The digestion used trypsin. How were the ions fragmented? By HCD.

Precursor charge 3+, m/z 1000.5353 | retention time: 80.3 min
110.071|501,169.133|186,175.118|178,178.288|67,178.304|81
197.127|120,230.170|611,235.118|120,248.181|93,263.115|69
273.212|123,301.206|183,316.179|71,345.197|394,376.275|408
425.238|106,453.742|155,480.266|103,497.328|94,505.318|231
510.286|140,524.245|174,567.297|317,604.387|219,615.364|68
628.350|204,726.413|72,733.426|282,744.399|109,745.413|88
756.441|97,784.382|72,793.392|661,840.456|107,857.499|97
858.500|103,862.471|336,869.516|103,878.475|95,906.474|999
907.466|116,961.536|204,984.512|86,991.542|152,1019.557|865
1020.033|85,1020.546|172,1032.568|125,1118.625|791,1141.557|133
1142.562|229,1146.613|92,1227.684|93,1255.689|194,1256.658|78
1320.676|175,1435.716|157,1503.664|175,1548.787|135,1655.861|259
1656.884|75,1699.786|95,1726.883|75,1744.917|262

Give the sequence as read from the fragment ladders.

The precursor appears at m/z 1000.5353 with charge 3+; its neutral mass is 2998.584 Da.

The y ions, taken from the C-terminus, build up from water plus a proton (19.018):
y1 376.275: +357.257 = K(+229.16)
y2 505.318: +129.043 = E
y3 604.387: +99.069 = V
y4 733.426: +129.039 = E
y5 862.471: +129.045 = E
y6 961.536: +99.065 = V
y7 1032.568: +71.032 = A
y8 1146.613: +114.045 = N
y10 1320.676: +174.063 = a mass that would fit S + S
y11 1435.716: +115.040 = D
y12 1548.787: +113.071 = L/I
y14 1744.917: +196.130 = tentatively P + V, order unknown
Subtract the last y ion from the whole peptide (MH+): 1254.67 = residues not identified by this step

b fragments, read from the N-terminus, starting with one proton (1.007):
b2 480.266: +479.259 = tentatively S + Y, after taking off the terminal +229.16, order unknown
b3 567.297: +87.031 = S
b5 793.392: +226.095 = tentatively E + P, order unknown
b6 906.474: +113.082 = L/I
b7 1019.557: +113.083 = L/I
b8 1118.625: +99.068 = V
b9 1255.689: +137.064 = H

Sequence with mass gaps: (479.259 Da)S(226.095 Da)LLVH(196.130 Da)LD(174.063 Da)NAVEEVEK[+229.1629]. Read L as L or I.

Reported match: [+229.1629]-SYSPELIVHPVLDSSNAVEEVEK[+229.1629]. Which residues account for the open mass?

[+229.1629]-SY weighs 479.258, for the gap of 479.259.
PE weighs 226.095, for the gap of 226.095.
PV weighs 196.121, for the gap of 196.130.
SS weighs 174.064, for the gap of 174.063.
Whole peptide: calculated 2998.590 Da, measured 2998.584.

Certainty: confident
Fragment assignments: y1 376.275, y2 505.318, y3 604.387, y4 733.426, y5 862.471, y6 961.536, y7 1032.568, y8 1146.613, y10 1320.676, y11 1435.716, y12 1548.787, y14 1744.917, b2 480.266, b3 567.297, b5 793.392, b6 906.474, b7 1019.557, b8 1118.625, b9 1255.689, b9 2+ 628.350, b11 2+ 726.413, b13 2+ 840.456, b16 2+ 984.512, b17 2+ 1020.033, y14-H2O 1726.883, a6 878.475, a9 1227.684, internal PV-CO 169.133, internal PV 197.127, internal HP 235.118, internal PVLD 425.238, immonium H 110.071, cleaved tag 230.170